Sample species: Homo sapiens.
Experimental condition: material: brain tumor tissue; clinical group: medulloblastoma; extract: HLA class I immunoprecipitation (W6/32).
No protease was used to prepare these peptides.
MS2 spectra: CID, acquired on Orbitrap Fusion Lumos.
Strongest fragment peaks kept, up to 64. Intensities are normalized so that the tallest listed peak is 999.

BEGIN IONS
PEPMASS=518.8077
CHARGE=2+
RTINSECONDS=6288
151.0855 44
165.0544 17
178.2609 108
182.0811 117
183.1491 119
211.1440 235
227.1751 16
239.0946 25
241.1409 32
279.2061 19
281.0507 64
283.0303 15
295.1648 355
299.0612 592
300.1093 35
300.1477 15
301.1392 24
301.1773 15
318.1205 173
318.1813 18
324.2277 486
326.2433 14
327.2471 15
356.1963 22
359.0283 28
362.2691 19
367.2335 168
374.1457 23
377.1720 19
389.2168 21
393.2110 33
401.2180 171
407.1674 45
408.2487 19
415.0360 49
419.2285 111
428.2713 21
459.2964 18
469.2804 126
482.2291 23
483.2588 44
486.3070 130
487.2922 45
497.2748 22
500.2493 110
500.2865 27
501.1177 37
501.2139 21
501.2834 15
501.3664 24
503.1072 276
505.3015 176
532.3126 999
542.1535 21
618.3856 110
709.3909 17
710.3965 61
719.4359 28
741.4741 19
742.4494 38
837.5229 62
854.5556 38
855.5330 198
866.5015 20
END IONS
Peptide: GLFTIPLLY
Estimated probability: 0.99
Lower-ranked matches: none
Modifications: none
Chemical formula: C53H81N9O12
Theoretical neutral mass: 1035.6005 Da
Error: +0.4 ppm
Share of listed intensity explained: 55%
Backbone bonds with an ion: 7 of 8
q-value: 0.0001
Protein: Reticulon-2 (RTN2, O75298)
Position in protein: 487-495
Organism: Homo sapiens
Precursor neutral mass: 1035.601 Da
Residues the ladder does not order: G1-L2
Ions assigned: y(1) 182.0811 | internal IP-CO 183.1491 | internal IP 211.1440 | internal LL 227.1751 | y(2) 295.1648 | b(3) 318.1813 | internal IPL 324.2277 | b(4)-H2O 401.2180 | y(3) 408.2487 | b(4) 419.2285 | y(4)-H2O 487.2922 | y(4) 505.3015 | b(5) 532.3126 | y(5) 618.3856 | y(6) 719.4359 | b(7) 742.4494 | b(8)-H2O 837.5229 | b(8) 855.5330 | y(7) 866.5015